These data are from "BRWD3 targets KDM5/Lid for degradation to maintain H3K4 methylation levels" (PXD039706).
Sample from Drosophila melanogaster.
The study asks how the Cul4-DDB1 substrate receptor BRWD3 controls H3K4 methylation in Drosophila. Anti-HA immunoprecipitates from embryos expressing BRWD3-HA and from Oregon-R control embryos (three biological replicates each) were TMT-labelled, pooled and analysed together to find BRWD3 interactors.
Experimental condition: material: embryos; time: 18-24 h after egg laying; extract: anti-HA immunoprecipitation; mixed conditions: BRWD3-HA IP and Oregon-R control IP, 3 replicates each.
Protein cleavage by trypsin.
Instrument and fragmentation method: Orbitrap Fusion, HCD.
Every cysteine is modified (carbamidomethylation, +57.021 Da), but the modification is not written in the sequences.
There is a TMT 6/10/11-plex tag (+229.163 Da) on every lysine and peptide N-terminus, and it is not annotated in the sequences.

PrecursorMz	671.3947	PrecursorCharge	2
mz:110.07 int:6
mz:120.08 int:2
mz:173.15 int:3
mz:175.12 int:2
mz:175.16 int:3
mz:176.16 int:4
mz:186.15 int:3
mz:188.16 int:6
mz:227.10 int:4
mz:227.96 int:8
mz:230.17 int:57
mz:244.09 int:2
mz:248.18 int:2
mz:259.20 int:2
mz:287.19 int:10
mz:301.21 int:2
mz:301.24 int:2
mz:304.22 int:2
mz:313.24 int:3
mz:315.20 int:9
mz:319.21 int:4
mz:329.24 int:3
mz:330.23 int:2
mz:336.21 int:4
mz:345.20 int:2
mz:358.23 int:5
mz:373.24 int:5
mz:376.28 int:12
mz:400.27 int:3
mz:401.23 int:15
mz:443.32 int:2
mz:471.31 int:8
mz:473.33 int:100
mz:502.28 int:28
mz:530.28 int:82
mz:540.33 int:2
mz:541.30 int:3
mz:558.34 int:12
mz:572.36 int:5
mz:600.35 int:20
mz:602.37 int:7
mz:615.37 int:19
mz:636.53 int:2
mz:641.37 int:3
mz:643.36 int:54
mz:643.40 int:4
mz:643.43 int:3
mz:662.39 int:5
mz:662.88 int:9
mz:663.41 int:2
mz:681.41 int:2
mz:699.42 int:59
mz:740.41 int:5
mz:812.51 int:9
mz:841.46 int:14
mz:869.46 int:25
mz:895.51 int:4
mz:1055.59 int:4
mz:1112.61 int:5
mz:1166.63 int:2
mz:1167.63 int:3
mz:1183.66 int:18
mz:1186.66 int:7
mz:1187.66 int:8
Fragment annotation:
* 376.28 = y1 +K
* 473.33 = y2 +P
* 602.37 = y3 +E
* 699.42 = y4 +P
* 812.51 = y5 +L
* 1055.59 = y7 +NE
* 287.19 = b1 +G
* 401.23 = b2 +N
* 530.28 = b3 +E
* 643.36 = b4 +L
* 740.41 = b5 +P
* 869.46 = b6 +E
* 681.41 = y4-H2O
* 259.20 = a1
* 373.24 = a2
* 502.28 = a3
* 615.37 = a4
* 841.46 = a6
* 662.39 = prec-H2O++
* 662.88 = prec-NH3++
* 227.10 = internal PE
* 244.09 = internal NE
* 230.17 = intact tag
Likeliest peptide: GNELPEPK
Confidence in the match: 0.99
Modifications: only the fixed ones | Molecular formula: C54[13C]8H102N12[15N]2O18 | Theoretical neutral mass: 1340.7706 Da | Mass error: +3.2 ppm | Matched intensity: 73% | Bond coverage: 7 of 7 | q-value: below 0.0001 | Protein: Atlastin (atl, Q9VC57) | Protein positions: 313-320 | Species: Drosophila melanogaster | Order not shown by the fragments: none